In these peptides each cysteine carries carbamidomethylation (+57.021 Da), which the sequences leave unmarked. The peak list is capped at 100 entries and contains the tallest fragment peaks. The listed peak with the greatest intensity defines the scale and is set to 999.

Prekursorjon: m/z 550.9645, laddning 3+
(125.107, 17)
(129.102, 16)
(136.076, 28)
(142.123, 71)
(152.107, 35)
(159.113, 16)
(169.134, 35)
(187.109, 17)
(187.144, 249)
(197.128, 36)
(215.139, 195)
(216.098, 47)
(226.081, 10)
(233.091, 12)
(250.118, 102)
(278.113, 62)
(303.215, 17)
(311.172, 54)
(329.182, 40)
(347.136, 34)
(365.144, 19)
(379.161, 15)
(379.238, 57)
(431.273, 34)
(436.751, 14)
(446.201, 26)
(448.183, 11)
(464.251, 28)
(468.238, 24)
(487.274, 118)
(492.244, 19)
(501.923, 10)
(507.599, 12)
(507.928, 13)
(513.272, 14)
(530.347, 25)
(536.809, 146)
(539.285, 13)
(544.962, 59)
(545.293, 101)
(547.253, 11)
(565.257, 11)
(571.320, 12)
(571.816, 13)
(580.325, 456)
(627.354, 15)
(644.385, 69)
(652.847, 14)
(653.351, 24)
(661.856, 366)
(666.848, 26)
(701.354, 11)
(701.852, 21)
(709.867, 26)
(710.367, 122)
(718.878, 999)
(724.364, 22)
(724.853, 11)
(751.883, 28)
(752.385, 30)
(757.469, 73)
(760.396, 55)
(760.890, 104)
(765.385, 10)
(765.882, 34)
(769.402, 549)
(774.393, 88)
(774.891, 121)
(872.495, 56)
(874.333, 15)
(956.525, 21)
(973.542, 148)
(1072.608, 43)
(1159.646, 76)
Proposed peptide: LTNYSVTDLNVQRK
Confidence in the match: confident, 99%
Modified residues: none
Calculated monoisotopic mass: 1649.8737 Da
Mass error: -1.2 ppm
Cleavages seen: 11 of 13
Observed mass: 1649.872 Da
Order not fixed by the main ion series: N10-V11, R13-K14
Annotation: 303.215: y2, 431.273: y3, 644.385: y5, 757.469: y6, 379.238: y6++, 872.495: y7, 436.751: y7++, 973.542: y8, 487.274: y8++, 1072.608: y9, 536.809: y9++, 1159.646: y10, 580.325: y10++, 661.856: y11++, 718.878: y12++, 769.402: y13++, 513.272: y13+++, 215.139: b2, 329.182: b3, 492.244: b4, 129.102: y1-H2O, 627.354: y5-NH3, 571.320: y10-H2O++, 571.816: y10-NH3++, 652.847: y11-H2O++, 709.867: y12-H2O++, 710.367: y12-NH3++, 760.396: y13-H2O++, 760.890: y13-NH3++, 197.128: b2-H2O, 311.172: b3-H2O, 187.144: a2, 464.251: a4, 544.962: precursor-H2O+++, 545.293: precursor-NH3+++, 159.113: internal SV-CO, 187.109: internal SV, 216.098: internal TN, 250.118: internal NY-CO, 278.113: internal NY, 347.136: internal NYS-H2O, 365.144: internal NYS, 379.161: internal TNY, 136.076: imm(Y)

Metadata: Fragmentation method: HCD. Origin: chemical peptide synthesis.